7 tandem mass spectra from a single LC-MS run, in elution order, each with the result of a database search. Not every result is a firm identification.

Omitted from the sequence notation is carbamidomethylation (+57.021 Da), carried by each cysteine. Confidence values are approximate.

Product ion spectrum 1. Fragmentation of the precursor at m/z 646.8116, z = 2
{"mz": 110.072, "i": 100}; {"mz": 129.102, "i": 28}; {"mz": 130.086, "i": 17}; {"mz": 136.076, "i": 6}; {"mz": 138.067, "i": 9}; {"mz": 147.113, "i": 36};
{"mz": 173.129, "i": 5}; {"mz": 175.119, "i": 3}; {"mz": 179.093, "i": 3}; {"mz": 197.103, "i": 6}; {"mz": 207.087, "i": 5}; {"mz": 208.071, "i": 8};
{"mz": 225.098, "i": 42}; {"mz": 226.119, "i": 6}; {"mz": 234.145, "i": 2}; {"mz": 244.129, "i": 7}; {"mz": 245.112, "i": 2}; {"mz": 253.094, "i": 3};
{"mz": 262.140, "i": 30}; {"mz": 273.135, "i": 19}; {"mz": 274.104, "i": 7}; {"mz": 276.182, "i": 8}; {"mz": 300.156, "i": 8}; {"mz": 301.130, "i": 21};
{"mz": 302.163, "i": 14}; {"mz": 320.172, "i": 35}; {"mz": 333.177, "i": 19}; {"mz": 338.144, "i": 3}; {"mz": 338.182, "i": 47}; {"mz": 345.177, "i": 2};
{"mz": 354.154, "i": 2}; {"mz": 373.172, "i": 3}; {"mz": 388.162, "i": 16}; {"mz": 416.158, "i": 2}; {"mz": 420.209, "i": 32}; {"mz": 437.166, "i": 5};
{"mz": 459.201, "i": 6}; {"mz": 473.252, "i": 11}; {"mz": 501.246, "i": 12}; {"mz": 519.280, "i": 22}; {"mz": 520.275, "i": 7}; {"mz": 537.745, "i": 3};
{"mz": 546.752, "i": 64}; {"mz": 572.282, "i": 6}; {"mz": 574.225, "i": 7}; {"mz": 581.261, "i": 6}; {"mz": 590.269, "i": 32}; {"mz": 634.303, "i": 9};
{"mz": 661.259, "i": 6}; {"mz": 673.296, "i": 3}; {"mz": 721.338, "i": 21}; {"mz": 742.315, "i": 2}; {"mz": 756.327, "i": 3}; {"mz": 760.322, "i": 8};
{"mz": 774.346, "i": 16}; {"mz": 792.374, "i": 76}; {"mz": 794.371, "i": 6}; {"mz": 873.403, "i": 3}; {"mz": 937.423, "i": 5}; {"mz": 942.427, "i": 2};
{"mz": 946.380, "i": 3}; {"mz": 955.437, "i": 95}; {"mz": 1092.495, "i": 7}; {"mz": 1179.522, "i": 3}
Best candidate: ISHYASDVSADK - confident
Share of listed intensity explained: 89%
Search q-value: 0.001
Precursor neutral mass: 1291.609 Da
Ion assignments:
y1 +K 147.113
y2 +D 262.140
y3 +A 333.177
y4 +S 420.209
y5 +V 519.280
y6 +D 634.303
y7 +S 721.338
y8 +A 792.374
y9 +Y 955.437
y10 +H 1092.495
y10^2 546.752
y11 +S 1179.522
y11^2 590.269
b3 +ISH 338.182
b4 +Y 501.246
b5 +A 572.282
b7 +SD 774.346
b8 +V 873.403
y1-H2O 129.102
y1-NH3 130.086
y2-H2O 244.129
y2-NH3 245.112
y9-H2O 937.423
y10-H2O^2 537.745
y11-H2O^2 581.261
b3-H2O 320.172
b7-H2O 756.327
b9-H2O 942.427
a2 173.129
a4 473.252
internal-SH-CO 197.103
internal-SH-H2O 207.087
internal-SH 225.098
internal-HY-CO 273.135
internal-ASD 274.104
internal-HY 301.130
internal-ASDV 373.172
internal-SHY 388.162
internal-YASD 437.166
internal-SHYA 459.201
Imm-H 110.072
Imm-Y 136.076

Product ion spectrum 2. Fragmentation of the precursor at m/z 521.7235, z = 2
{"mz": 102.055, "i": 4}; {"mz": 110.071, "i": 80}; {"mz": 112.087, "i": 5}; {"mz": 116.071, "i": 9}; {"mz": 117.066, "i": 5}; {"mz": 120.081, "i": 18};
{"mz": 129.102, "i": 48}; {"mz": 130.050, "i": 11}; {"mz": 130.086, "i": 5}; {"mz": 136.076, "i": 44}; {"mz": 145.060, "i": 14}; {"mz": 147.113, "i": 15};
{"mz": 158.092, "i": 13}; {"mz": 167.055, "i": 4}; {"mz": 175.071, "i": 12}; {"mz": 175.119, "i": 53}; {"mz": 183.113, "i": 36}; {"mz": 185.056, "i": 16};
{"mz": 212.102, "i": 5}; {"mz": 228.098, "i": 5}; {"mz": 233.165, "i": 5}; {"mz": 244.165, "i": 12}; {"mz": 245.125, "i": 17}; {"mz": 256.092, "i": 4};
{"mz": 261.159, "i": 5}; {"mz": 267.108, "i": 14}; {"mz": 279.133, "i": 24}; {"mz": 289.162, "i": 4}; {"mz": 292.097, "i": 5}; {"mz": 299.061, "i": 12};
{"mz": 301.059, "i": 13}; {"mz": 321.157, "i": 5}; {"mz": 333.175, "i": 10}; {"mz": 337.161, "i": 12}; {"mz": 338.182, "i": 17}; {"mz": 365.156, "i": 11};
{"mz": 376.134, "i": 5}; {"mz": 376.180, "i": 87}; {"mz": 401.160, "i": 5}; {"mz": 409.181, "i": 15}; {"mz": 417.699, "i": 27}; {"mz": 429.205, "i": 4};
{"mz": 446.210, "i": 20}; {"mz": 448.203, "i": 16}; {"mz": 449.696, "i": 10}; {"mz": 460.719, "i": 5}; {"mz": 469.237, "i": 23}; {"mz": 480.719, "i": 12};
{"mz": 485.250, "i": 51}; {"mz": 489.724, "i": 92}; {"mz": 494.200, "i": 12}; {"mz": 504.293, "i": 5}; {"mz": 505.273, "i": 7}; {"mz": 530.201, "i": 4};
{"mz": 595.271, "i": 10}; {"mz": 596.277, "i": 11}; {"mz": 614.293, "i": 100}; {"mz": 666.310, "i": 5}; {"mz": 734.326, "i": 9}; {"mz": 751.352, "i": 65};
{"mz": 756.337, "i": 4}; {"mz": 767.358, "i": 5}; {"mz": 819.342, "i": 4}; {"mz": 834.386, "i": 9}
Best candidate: SGM(+15.99)HEFYR - confident
Share of listed intensity explained: 64%
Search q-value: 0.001
Precursor neutral mass: 1041.432 Da
Ion assignments:
y1 +R 175.119
y2 +Y 338.182
y3 +F 485.250
y4 +E 614.293
y5 +H 751.352
y5^2 376.180
y6^2 +M(+15.99) 449.696
b2 +SG 145.060
b3 +M(+15.99) 292.097
y1-NH3 158.092
y2-NH3 321.157
y4-H2O 596.277
y5-NH3 734.326
y6-CH4SO 834.386
y6-CH4SO^2 417.699
b3-CH4SO 228.098
b4-CH4SO 365.156
b5-CH4SO 494.200
a2 117.066
precursor-CH4SO^2 489.724
internal-HE 267.108
Imm-E 102.055
Imm-H 110.071
Imm-R-NH3 112.087
Imm-F 120.081
Imm-Y 136.076

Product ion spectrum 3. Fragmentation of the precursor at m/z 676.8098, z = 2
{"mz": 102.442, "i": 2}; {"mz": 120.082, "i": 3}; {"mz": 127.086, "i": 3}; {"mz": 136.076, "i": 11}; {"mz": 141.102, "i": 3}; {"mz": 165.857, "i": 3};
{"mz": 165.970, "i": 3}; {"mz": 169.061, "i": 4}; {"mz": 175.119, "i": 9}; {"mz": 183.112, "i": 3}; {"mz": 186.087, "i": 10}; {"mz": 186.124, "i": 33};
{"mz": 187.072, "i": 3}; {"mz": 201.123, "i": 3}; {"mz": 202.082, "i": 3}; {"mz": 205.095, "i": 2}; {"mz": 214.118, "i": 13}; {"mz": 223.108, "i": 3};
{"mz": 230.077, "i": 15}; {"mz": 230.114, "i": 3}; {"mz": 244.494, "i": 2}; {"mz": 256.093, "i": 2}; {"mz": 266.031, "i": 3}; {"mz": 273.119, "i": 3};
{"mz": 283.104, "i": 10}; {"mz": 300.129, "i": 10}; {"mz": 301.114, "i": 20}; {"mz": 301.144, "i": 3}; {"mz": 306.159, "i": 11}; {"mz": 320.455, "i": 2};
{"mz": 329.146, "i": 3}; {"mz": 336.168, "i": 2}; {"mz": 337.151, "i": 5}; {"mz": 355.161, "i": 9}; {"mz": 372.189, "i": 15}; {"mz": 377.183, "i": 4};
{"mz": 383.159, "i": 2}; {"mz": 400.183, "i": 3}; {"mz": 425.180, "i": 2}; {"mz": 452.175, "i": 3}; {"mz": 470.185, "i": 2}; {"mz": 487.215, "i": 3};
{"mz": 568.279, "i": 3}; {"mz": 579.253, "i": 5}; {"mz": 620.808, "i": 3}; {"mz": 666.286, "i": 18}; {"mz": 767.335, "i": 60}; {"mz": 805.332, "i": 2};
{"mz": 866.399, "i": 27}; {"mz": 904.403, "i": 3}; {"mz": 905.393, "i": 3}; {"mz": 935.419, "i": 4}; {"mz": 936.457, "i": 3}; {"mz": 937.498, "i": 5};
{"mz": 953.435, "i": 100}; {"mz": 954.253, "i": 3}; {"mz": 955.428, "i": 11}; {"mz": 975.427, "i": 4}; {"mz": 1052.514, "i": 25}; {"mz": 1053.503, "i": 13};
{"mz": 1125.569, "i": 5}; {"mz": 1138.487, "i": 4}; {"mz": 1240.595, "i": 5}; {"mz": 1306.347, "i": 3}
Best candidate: ANN(+0.98)VSVTSSGEMR - possible; else AN(+0.98)NVSVTSSGEMR - unlikely
Precursor neutral mass: 1351.605 Da
Ion assignments for the leading candidate:
y1 +R 175.119
y2 +M 306.159
y5 +SGE 579.253
y6 +S 666.286
y7 +T 767.335
y8 +V 866.399
y9 +S 953.435
y10 +V 1052.514
b2 +AN 186.087
b3 +N(+0.98) 301.114
b4 +V 400.183
b5 +S 487.215
y9-H2O 935.419
b2-NH3 169.061
b3-H2O 283.104
b4-NH3 383.159
b5-NH3 470.185
a3 273.119
a4 372.189
internal-VT-H2O 183.112
internal-GE 187.072
internal-VT 201.123
internal-NN(+0.98)-CO 202.082
internal-NN(+0.98) 230.077
internal-NN(+0.98)V 329.146

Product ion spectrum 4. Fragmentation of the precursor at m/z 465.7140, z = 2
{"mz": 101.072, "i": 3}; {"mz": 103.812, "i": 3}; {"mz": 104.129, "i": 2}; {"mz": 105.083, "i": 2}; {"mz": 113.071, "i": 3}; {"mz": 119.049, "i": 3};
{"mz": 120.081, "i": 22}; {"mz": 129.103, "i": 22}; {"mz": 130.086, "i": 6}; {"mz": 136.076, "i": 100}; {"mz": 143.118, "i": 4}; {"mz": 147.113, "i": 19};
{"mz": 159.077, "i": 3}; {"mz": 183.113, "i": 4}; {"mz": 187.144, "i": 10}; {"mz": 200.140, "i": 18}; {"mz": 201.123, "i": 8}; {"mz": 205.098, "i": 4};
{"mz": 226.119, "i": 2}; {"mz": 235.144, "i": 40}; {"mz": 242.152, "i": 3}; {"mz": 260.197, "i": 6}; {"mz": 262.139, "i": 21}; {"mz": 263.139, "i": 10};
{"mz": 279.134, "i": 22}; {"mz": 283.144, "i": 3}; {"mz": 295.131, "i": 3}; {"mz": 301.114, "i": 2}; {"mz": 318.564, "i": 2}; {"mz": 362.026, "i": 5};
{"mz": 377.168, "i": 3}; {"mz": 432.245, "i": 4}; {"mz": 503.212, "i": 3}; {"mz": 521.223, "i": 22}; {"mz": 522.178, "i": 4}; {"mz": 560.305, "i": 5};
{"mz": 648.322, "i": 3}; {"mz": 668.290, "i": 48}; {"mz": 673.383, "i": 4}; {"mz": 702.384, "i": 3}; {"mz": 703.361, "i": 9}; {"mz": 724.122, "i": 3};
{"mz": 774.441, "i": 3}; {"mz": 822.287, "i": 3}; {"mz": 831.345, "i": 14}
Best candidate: VYFGSDDK - confident
Share of listed intensity explained: 69%
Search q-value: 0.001
Precursor neutral mass: 929.413 Da
Ion assignments:
y1 +K 147.113
y2 +D 262.139
y3 +D 377.168
y5 +GS 521.223
y6 +F 668.290
y7 +Y 831.345
b2 +VY 263.139
y1-H2O 129.103
y1-NH3 130.086
y5-H2O 503.212
a2 235.144
internal-FG 205.098
Imm-F 120.081
Imm-Y 136.076

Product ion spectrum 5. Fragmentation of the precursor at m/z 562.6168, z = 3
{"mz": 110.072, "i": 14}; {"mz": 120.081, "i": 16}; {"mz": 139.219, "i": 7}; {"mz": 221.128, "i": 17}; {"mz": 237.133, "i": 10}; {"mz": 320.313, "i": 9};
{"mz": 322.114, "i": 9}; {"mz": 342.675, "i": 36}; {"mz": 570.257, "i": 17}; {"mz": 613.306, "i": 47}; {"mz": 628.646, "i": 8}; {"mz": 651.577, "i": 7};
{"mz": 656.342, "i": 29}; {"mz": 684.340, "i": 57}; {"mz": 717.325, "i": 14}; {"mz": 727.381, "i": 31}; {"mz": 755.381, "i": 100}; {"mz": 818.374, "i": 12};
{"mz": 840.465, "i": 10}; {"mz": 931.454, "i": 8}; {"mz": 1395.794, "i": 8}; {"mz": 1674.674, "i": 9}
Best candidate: RPTGSNAAITFSNHVN - probable
Share of listed intensity explained: 82%
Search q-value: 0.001
Precursor neutral mass: 1684.829 Da
Ion assignments:
y5 570.257
y6 +F 717.325
y7 +T 818.374
y8 +I 931.454
b6 613.306
b7 +A 684.340
b7^2 342.675
b8 +A 755.381
b2-NH3 237.133
a7 656.342
a8 727.381
Imm-H 110.072
Imm-F 120.081

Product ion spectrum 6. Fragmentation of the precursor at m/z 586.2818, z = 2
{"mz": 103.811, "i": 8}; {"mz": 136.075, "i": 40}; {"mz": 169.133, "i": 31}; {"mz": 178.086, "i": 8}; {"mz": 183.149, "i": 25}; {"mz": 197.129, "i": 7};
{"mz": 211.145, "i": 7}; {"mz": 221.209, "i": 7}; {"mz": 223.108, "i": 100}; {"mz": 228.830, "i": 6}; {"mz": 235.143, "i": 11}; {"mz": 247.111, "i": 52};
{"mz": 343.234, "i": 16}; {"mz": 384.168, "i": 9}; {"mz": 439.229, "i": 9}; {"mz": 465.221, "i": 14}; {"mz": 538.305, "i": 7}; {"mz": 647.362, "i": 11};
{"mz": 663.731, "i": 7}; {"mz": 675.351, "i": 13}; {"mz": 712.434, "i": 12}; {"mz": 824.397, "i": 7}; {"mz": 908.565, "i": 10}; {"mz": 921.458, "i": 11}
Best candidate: SYPLNNVHPM - likely
Precursor neutral mass: 1170.549 Da
Ion assignments:
y2 +PM 247.111
y3 +H 384.168
y7 824.397
y8 +P 921.458
a2 223.108
internal-PL-CO 183.149
internal-PL 211.145
internal-PLNN 439.229
internal-NNVH 465.221
Imm-Y 136.075

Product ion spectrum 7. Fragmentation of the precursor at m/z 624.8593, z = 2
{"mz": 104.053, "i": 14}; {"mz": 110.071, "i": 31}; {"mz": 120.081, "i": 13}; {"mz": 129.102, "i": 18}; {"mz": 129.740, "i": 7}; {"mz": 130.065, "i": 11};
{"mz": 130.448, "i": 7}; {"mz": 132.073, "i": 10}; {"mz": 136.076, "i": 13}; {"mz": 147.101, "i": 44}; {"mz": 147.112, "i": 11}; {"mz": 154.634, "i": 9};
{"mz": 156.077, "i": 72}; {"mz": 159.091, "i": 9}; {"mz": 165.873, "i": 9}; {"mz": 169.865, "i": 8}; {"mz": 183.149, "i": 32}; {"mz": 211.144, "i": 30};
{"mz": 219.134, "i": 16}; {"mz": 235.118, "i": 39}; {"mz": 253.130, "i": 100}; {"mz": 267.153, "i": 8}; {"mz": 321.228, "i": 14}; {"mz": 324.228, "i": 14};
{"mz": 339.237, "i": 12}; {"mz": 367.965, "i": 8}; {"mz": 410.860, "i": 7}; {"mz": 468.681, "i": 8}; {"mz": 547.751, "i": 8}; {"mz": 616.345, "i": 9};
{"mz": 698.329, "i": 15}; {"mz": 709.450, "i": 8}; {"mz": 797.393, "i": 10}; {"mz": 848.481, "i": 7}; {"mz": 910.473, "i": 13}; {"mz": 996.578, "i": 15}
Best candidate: KPIIVTGWTPH - confident
Share of listed intensity explained: 64%
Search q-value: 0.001
Precursor neutral mass: 1247.704 Da
Ion assignments:
y1 +H 156.077
y2 +P 253.130
y6 698.329
y7 +V 797.393
y8 +I 910.473
b3 +KPI 339.237
b7 709.450
b9 +WT 996.578
y2-H2O 235.118
b3-H2O 321.228
precursor-NH3^2 616.345
internal-PI-CO 183.149
internal-PI 211.144
internal-PII 324.228
Imm-H 110.071
Imm-W 159.091

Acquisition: Sample from Bacillus amyloliquefaciens. Shotgun proteomic profiling of the secreted proteins of the biocontrol strain Bacillus amyloliquefaciens Ba168 to identify antimicrobial proteins active against apple blue mold (Penicillium expansum). A single culture supernatant protein sample was analysed; no comparative groups. Conditions of this sample: strain: Ba168 (CGMCC 6462); material: culture supernatant proteins; medium: inorganic nitrogen medium (glucose, ammonium sulfate); time: 72 h; extract: ammonium sulfate precipitate, tryptic digest. The protease used was trypsin. Instrument of acquisition: Q Exactive.